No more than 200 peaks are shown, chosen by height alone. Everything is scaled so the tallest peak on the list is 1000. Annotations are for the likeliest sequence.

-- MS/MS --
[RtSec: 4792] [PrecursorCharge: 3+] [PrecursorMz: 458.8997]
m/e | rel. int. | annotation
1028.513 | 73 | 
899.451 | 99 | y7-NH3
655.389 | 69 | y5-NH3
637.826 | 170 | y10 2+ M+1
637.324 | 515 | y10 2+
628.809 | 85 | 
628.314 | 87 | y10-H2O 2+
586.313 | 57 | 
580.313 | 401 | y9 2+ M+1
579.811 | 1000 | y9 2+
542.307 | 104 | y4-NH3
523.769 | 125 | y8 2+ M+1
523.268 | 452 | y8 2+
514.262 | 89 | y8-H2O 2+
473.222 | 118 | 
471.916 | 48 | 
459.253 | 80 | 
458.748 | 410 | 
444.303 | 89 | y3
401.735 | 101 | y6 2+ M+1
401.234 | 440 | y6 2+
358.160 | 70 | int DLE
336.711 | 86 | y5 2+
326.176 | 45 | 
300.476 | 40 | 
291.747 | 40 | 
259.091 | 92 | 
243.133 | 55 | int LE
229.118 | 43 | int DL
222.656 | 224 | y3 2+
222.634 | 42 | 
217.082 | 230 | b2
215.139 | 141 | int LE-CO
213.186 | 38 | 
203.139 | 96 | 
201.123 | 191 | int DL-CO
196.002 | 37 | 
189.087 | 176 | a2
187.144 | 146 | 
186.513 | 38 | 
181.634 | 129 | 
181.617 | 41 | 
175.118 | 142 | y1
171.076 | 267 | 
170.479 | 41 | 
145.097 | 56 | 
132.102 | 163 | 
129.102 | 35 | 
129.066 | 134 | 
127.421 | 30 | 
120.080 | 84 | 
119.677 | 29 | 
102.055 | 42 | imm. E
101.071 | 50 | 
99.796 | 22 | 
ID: TDLEDELDRLR (confident)
PTMs: none
Calculated mass: 1373.6787 Da
Error: -1.0 ppm
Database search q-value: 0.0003
Precursor neutral mass: 1373.677 Da

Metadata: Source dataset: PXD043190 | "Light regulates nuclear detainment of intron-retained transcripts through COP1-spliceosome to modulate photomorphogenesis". Taxonomy: Arabidopsis thaliana. Conditions of this sample: genotype: DCS2 overexpression (YFP tag); treatment: immunoprecipitation bait DCS2 (YFP tag). Proteins were cut into peptides with trypsin. MS instrument: Orbitrap Fusion | fragmentation: HCD.